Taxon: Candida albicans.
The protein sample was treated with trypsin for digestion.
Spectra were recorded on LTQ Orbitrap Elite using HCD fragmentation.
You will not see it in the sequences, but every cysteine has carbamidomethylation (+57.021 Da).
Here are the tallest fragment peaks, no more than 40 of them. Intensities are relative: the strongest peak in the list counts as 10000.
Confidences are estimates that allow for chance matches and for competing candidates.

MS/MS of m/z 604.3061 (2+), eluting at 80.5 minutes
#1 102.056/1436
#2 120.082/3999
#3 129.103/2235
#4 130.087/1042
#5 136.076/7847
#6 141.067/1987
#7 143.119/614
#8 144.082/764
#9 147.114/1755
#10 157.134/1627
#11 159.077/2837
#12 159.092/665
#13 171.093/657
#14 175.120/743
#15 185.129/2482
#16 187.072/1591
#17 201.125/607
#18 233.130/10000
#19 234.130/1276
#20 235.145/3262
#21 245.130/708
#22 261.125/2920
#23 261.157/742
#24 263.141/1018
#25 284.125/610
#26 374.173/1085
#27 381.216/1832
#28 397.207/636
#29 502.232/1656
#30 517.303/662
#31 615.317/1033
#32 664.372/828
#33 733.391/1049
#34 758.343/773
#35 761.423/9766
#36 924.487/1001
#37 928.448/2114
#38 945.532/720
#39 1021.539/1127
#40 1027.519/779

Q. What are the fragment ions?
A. 147.114 [y1 +K]; 517.303 [y4 +EQL]; 664.372 [y5 +F]; 761.423 [y6 +P]; 381.216 [y6(2+)]; 924.487 [y7 +Y]; 1021.539 [y8 +P]; 187.072 [b2 +GE]; 284.125 [b3 +P]; 129.103 [y1-18]; 130.087 [y1-17]; 159.077 [a2]; 233.130 [internal PY-28]; 245.130 [internal PF]; 261.125 [internal PY]; 374.173 [internal PFE]; 502.232 [internal PFEQ]; 615.317 [internal PFEQL]; 102.056 [imm. E]; 120.082 [imm. F]; 136.076 [imm. Y]

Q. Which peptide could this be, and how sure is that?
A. GEPYPFEQLK
Posterior probability: 99%

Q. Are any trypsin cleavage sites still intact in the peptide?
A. None.